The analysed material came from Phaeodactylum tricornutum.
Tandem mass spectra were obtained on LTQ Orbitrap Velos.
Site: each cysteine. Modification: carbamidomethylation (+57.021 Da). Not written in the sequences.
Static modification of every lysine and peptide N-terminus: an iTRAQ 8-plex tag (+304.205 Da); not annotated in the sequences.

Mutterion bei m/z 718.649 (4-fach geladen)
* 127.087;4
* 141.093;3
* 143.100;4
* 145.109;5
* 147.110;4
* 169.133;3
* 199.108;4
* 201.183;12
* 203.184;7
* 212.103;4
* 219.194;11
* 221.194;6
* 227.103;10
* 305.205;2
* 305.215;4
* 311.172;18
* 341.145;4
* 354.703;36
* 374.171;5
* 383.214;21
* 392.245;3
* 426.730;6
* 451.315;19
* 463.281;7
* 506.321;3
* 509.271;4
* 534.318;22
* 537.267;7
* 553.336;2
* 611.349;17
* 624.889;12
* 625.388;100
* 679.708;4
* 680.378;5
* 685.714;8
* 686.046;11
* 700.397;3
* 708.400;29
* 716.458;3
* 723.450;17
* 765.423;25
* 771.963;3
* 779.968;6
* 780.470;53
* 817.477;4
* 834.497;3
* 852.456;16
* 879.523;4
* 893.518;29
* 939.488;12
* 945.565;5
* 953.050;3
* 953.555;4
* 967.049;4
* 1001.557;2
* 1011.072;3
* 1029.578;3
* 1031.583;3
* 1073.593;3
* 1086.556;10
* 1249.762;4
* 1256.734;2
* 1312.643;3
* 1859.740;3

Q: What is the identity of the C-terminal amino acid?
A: Lysine, written K.

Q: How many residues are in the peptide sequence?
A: It contains 19 residues.

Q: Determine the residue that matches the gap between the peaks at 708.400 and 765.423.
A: Gap: 57.023 | Match: glycine (G) | Residue mass: 57.021

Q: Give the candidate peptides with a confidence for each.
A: SAAPSVKPVNPEFSSGPCK
Conf.: very strong

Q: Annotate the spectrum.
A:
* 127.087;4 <?>
* 141.093;3 <?>
* 143.100;4 <?>
* 145.109;5 <?>
* 147.110;4 <?>
* 169.133;3 <?>
* 199.108;4 <internal PE-CO>
* 201.183;12 <?>
* 203.184;7 <?>
* 212.103;4 <internal NP>
* 219.194;11 <?>
* 221.194;6 <?>
* 227.103;10 <internal PE>
* 305.205;2 <?>
* 305.215;4 <intact tag>
* 311.172;18 <internal PVN>
* 341.145;4 <internal NPE>
* 354.703;36 <y3^2>
* 374.171;5 <internal PEF>
* 383.214;21 <y4^2>
* 392.245;3 <b1>
* 426.730;6 <y5^2>
* 451.315;19 <y1>
* 463.281;7 <b2>
* 506.321;3 <a3>
* 509.271;4 <?>
* 534.318;22 <b3>
* 537.267;7 <internal PVNPE>
* 553.336;2 <?>
* 611.349;17 <y2>
* 624.889;12 <?>
* 625.388;100 <b7^2>
* 679.708;4 <?>
* 680.378;5 <?>
* 685.714;8 <y13^3>
* 686.046;11 <y13^3 isotope>
* 700.397;3 <b5-H2O>
* 708.400;29 <y3>
* 716.458;3 <internal PSVK>
* 723.450;17 <b9^2>
* 765.423;25 <y4>
* 771.963;3 <b10-NH3^2>
* 779.968;6 <?>
* 780.470;53 <b10^2>
* 817.477;4 <b6>
* 834.497;3 <?>
* 852.456;16 <y5>
* 879.523;4 <?>
* 893.518;29 <b12^2>
* 939.488;12 <y6>
* 945.565;5 <?>
* 953.050;3 <?>
* 953.555;4 <?>
* 967.049;4 <b13^2>
* 1001.557;2 <b14-H2O^2>
* 1011.072;3 <?>
* 1029.578;3 <?>
* 1031.583;3 <?>
* 1073.593;3 <b16-H2O^2>
* 1086.556;10 <y7>
* 1249.762;4 <b7>
* 1256.734;2 <?>
* 1312.643;3 <y9>
* 1859.740;3 <?>

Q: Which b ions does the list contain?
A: b1, b2, b3, b6, b7, b9, b10, b12 and b13.

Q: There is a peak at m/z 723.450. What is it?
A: Peak m/z 723.450 -> b9^2: the first 9 residues (SAAPSVKPV), charge 2+.

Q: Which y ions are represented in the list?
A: y1, y2, y3, y4, y5, y6, y7, y9 and y13.